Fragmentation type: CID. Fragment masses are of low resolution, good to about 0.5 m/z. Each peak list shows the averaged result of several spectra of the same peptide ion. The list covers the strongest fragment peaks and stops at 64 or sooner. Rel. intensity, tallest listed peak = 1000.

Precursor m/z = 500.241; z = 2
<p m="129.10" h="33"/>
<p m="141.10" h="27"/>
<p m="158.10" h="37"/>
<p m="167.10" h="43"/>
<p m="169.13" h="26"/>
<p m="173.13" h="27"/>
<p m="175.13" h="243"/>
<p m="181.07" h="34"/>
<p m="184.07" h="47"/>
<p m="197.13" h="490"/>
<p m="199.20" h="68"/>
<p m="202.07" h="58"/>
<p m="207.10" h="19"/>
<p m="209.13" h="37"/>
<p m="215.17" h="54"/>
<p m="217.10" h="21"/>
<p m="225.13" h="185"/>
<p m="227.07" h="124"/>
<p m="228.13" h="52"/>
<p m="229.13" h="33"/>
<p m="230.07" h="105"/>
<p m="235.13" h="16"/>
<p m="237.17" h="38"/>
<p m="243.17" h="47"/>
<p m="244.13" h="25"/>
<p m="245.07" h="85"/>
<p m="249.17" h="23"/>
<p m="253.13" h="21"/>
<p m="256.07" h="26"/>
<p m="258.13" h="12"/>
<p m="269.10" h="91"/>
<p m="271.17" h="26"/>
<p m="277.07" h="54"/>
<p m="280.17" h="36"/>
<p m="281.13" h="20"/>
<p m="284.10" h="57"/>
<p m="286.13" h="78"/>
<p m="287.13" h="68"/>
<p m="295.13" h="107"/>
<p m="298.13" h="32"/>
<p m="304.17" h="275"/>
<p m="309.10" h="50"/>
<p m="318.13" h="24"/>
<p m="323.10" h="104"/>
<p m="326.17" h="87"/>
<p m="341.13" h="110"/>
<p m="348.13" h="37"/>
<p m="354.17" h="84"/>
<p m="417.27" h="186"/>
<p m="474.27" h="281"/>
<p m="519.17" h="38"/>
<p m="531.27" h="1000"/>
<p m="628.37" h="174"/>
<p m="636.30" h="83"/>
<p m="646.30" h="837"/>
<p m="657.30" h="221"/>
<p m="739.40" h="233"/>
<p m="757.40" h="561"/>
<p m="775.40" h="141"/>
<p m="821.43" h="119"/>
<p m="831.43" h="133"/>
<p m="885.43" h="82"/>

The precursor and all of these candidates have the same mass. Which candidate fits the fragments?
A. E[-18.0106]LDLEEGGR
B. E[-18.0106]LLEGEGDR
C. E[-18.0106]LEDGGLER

Selected: C, E[-18.0106]LEDGGLER. Matching b and y ions: 4 for A, 3 for B and 10 for C.

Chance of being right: 0.99
Ions assigned:
y1+: 175.13
y2+: 304.17
y3+: 417.27
y4+: 474.27
y5+: 531.27
y6+: 646.30
y7+: 775.40
b2+: 225.13
b3+: 354.17
y1-NH3+: 158.10
y2-H2O+: 286.13
y6-H2O+: 628.37
y7-H2O+: 757.40
b2-H2O+: 207.10
a2+: 197.13
a3+: 326.17